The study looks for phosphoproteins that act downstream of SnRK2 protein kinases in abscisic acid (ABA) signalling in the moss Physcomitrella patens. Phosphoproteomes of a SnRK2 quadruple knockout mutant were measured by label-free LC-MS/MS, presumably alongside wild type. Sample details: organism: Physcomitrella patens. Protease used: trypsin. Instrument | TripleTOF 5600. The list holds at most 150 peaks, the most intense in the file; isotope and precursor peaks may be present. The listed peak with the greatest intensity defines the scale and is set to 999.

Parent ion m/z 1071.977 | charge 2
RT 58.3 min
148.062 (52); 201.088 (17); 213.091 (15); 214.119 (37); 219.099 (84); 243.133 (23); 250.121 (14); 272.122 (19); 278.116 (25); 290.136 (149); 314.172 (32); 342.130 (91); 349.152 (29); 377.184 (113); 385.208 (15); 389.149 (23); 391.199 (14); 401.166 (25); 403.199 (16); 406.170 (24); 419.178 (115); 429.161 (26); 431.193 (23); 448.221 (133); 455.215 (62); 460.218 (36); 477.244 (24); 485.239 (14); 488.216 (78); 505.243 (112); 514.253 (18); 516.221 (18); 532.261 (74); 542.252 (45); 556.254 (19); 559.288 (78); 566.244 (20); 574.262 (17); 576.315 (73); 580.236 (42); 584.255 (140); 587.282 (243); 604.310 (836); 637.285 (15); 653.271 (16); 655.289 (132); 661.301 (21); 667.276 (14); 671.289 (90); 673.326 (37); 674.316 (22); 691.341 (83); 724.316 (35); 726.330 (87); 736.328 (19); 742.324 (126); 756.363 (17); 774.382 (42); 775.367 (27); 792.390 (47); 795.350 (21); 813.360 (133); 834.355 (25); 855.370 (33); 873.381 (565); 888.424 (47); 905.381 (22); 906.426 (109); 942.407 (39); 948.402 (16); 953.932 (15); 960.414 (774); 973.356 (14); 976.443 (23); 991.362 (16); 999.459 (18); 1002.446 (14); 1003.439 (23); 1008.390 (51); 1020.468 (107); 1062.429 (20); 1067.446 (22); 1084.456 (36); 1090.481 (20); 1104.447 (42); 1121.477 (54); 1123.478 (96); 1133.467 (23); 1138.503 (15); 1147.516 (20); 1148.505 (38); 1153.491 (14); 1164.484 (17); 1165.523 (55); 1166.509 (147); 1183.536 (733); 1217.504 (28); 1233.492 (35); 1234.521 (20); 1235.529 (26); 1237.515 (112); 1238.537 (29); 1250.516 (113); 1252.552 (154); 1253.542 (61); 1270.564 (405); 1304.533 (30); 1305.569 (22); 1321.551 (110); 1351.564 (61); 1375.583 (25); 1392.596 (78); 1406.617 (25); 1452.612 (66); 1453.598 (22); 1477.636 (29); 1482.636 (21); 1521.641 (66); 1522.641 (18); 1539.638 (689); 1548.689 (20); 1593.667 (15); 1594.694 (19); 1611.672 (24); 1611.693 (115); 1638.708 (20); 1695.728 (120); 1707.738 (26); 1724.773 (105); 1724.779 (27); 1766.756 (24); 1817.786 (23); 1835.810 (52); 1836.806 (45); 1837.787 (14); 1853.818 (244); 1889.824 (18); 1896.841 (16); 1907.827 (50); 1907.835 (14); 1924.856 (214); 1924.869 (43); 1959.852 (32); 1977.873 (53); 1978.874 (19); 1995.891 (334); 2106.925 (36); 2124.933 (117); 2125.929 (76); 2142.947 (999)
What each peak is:
ion	m/z
y1+	148.06
y2+	219.10
y3+	290.14
y4+	419.18
y5+	532.26
y6+	661.30
y8+	873.38
y9+	960.41
y10+	1123.48
y11+	1237.52
y12+	1351.56
y13+	1452.61
y14+	1539.64
y15+	1638.71
y16+	1695.73
y17+	1766.76
b2+	214.12
b3+	377.18
b4+	448.22
b5+	505.24
b6+	604.31
b7+	691.34
b8+	792.39
b9+	906.43
b10+	1020.47
b11+	1183.54
b12+	1270.56
b14+	1482.64
b15+	1611.69
b16+	1724.78
b17+	1853.82
b18+	1924.86
b19+	1995.89
y2-H2O+	201.09
y3-H2O+	272.12
y4-H2O+	401.17
y5-H2O+	514.25
y8-H2O+	855.37
y9-H2O+	942.41
y14-H2O+	1521.64
b4-NH3+	431.19
b5-NH3+	488.22
b6-NH3+	587.28
b7-H2O+	673.33
b7-NH3+	674.32
b8-H2O+	774.38
b8-NH3+	775.37
b9-H2O+	888.42
b10-NH3+	1003.44
b11-H2O+	1165.52
b11-NH3+	1166.51
b12-H2O+	1252.55
b15-H2O+	1593.67
b16-NH3+	1707.74
b17-H2O+	1835.81
b17-NH3+	1836.81
b18-NH3+	1907.83
b19-H2O+	1977.87
a5+	477.24
a6+	576.32
precursor+	2142.95
internal-EL	243.13
internal-NY-CO	250.12
internal-NY	278.12
internal-LEA	314.17
internal-PDE	342.13
internal-NYA	349.15
internal-LEAA	385.21
internal-YAGV	391.20
internal-NYAG	406.17
internal-SPDE	429.16
internal-PDEL	455.22
internal-PDELE	584.26
internal-PDELEA	655.29
y14-H2O+ isotope	1522.64
b19-H2O+ isotope	1978.87
Candidate peptides: {"VNYAGVSTNNYSPDELEAAE": "99%"}
Chemical formula: C91H135N23O37; Calculated mass: 2141.9389 Da; Precursor neutral mass: 2141.939 Da